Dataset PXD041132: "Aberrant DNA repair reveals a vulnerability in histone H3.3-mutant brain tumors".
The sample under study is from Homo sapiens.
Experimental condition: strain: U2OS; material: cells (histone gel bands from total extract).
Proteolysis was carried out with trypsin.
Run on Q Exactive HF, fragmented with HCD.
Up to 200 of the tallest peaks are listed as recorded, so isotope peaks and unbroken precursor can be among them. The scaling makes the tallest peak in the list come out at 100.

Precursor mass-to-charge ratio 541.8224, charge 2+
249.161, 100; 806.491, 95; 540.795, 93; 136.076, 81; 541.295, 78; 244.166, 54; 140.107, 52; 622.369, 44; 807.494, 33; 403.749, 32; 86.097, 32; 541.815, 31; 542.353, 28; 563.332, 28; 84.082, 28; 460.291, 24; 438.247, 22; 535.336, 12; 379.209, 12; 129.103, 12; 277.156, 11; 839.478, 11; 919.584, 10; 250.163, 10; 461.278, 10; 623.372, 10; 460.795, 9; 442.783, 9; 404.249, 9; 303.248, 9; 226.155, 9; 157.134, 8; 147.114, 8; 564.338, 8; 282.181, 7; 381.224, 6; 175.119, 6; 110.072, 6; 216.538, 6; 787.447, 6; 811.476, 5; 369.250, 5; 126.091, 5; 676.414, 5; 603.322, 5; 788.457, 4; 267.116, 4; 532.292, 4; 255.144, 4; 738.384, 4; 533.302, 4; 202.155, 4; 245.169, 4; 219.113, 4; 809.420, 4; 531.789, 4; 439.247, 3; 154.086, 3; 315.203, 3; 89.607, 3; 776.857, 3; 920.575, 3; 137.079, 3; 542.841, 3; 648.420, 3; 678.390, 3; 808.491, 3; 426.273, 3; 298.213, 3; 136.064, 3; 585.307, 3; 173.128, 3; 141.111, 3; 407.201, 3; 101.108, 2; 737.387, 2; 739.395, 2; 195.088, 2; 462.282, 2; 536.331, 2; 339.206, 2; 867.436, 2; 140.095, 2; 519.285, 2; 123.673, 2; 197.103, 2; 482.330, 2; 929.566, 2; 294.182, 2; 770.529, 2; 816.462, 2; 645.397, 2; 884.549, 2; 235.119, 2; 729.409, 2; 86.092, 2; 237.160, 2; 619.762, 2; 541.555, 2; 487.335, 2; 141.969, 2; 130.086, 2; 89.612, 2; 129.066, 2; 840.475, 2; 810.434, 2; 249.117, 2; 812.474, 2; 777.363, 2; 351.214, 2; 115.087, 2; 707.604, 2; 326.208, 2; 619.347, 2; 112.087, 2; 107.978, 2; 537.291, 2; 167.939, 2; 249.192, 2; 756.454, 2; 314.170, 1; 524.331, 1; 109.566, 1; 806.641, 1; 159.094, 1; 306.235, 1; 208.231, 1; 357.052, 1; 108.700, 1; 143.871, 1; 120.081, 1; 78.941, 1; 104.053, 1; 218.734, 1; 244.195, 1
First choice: YIK(prop)K(prop)GHPK (confidence 90%)
PTMs: propionylation on K3 and propionylation on K4 | Calculated mass: 1081.6284 Da | Precursor mass error: +1.7 ppm | Cleavages seen: 7 of 7 | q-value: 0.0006 | Source protein: Core histone macro-H2A.1 (MACROH2A1, O75367) | Position in protein: 31-38 | Species: Homo sapiens | Residues whose order the peaks leave open: none
What each peak is:
imm K-NH3	84.082
imm L/I	86.097
imm K	101.108
imm H	110.072
y1-H2O	129.103
y1-NH3	130.086
imm Y	136.076
imm Y M+1	137.079
y1	147.114
GH internal	195.088
y2-H2O	226.155
HP internal	235.119
y2	244.166
y2 M+1	245.169
a2	249.161
a2 M+1	250.163
b2	277.156
IK(prop) internal	298.213
K(prop)K(prop) internal	369.250
K(prop)GH internal	379.209
y3	381.224
y6++	403.749
y6++ M+1	404.249
K(prop)K(prop)G internal	426.273
y4	438.247
y4 M+1	439.247
y7++	460.291
y7++ M+1	460.795
b3	461.278
b3 M+1	462.282
K(prop)K(prop)GH internal	563.332
K(prop)K(prop)GH internal M+1	564.338
y5	622.369
y5 M+1	623.372
b4	645.397
y6	806.491
y6 M+1	807.494
y6 M+2	808.491
b6	839.478
b6 M+1	840.475
y7	919.584